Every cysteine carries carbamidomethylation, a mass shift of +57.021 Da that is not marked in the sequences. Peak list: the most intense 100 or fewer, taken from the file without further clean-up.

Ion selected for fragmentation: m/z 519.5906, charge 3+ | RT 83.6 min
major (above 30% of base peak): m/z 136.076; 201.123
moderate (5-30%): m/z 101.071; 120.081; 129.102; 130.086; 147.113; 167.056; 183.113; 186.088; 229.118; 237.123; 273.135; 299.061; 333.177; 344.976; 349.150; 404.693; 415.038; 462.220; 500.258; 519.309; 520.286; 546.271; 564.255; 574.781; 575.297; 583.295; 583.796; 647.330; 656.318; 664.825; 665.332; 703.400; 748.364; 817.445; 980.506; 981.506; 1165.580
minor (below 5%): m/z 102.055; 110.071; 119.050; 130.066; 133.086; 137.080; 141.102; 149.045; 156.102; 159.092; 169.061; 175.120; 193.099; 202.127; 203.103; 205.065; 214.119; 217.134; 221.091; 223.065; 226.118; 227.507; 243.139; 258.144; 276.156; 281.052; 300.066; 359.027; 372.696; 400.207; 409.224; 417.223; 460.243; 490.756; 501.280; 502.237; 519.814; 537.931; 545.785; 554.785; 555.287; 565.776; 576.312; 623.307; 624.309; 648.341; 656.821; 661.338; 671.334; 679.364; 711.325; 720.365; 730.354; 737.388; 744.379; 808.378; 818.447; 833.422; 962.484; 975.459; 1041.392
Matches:
- DLYGQYNKLEGEK [99%]
PTMs: none; Backbone bonds with an ion: 11 of 12; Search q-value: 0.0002; Residues whose order the peaks leave open: D1-L2
Fragment matches:
ion	m/z
imm. Q	101.071
imm. E	102.055
y1-H2O+	129.102
y2-NH3++	130.066
y1-NH3+	130.086
imm. Y	136.076
imm. Y isotope	137.080
y1+	147.113
internal-GQ	186.088
a2+	201.123
a2+ isotope	202.127
internal-YG	221.091
b2+	229.118
y2-H2O+	258.144
y2+	276.156
y3+	333.177
internal-YGQ	349.150
y7++	409.224
y4+	462.220
y8++	490.756
y9-H2O++	545.785
y9-NH3++	546.271
y9++	554.785
y9++ isotope	555.287
y10-NH3++	574.781
y5+	575.297
y10++	583.295
y10++ isotope	583.796
y11-NH3++	656.318
y11-NH3++ isotope	656.821
y11++	664.825
y11++ isotope	665.332
y6+	703.400
y7+	817.445
y7+ isotope	818.447
y8-H2O+	962.484
y8+	980.506
y8+ isotope	981.506
y10+	1165.580

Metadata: The sample was taken from Saccharomyces cerevisiae. enzyme=trypsin. For these measurements the instrument was Orbitrap Exploris 480.